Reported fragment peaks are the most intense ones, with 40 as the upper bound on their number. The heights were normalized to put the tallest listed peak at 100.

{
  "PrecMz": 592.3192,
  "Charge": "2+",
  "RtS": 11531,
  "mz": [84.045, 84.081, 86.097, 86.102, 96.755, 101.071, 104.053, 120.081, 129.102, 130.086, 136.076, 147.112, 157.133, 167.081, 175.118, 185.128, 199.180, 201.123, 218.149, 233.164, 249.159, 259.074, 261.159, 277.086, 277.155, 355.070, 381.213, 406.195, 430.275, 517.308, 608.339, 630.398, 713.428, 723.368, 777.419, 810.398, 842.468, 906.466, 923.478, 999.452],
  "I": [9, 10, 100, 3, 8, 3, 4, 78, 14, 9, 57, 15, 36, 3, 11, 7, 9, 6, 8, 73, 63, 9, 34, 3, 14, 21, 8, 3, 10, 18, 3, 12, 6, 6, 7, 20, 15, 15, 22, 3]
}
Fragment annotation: 147.112 y1, 218.149 y2, 381.213 y3, 608.339 y5, 723.368 y6, 810.398 y7, 923.478 y8, 261.159 b2, 129.102 y1-18, 130.086 y1-17, 201.123 y2-17, 233.164 a2, 84.045 Q-17 immonium, 84.081 K-17 immonium, 86.097 L/I immonium, 101.071 Q immonium, 120.081 F immonium, 136.076 Y immonium
Proposed sequence: FLLSDQVYAK
Assignment confidence: confident, 99%
Could also be: none close
Modifications: none
Precursor mass error: -3.9 ppm
Explained intensity: 63%
From protein: Prefoldin subunit 3 (TRIADDRAFT_25500, B3RXM5)
Residues: 98-107
Observed mass: 1182.624 Da
Order not fixed by the main ion series: F1-L2, Q6-V7

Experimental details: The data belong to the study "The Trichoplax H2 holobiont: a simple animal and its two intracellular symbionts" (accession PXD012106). This one is from Trichoplax sp. H2. Sample conditions: material: whole animals. The digestion used trypsin. Mass spectrometer: Q Exactive. Fragmentation method: HCD.